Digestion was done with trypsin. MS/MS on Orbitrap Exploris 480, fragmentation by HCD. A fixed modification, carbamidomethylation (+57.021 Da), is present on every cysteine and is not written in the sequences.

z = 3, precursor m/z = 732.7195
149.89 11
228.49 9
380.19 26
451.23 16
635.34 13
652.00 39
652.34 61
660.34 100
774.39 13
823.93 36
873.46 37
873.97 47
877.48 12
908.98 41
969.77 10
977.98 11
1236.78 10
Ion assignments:
mz,ion
660.34,y11++
774.39,y13++ +LD
823.93,y14++ +V
873.46,y15++ +V
908.98,y16++ +A
652.00,y17+++ +H
380.19,b3 +LEH
451.23,b4 +A
877.48,b8
652.34,y17+++ isotope
Best candidate: LEHAVVLDPVRQEEFTASR
Conf.: 90%
PTMs: none | Precursor error: +1.5 ppm | Explained intensity: 78% | Backbone bonds with an ion: 6 of 18 | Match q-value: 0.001 | Order not shown by the fragments: L1-E2, L7-D8, P9-R19